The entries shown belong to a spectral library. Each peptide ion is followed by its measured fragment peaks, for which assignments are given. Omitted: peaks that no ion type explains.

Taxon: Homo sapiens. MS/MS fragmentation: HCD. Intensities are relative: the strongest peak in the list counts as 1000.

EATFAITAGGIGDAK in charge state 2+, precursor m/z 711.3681
120.08,206 imm. F
129.10,114 y1-H2O
130.09,35 y1-NH3
143.12,30 internal GI-CO
147.11,64 y1
171.11,29 internal GI
173.09,111 a2
183.08,91 b2-H2O
201.09,145 b2
215.14,48 internal IT
218.15,160 y2
219.11,59 internal FA
221.13,128 internal TF-CO
249.12,116 internal TF
284.12,229 b3-H2O
302.13,119 b3
320.16,148 internal ATF
333.18,51 y3
390.20,187 y4
421.21,46 a4
431.19,240 b4-H2O
433.25,30 internal TFAI
449.20,53 b4
492.25,53 a5
502.23,222 b5-H2O
503.29,36 y5
520.24,132 b5
560.31,126 y6
602.32,31 y13-H2O 2+
615.31,67 b6-H2O
617.33,453 y7
633.32,27 b6
688.36,393 y8
716.37,31 b7-H2O
771.40,36 y9-H2O
789.41,1000 y9
884.48,37 y10-H2O
902.50,604 y10
973.53,498 y11
1120.61,157 y12
1221.66,56 y13
Confidence: 0.99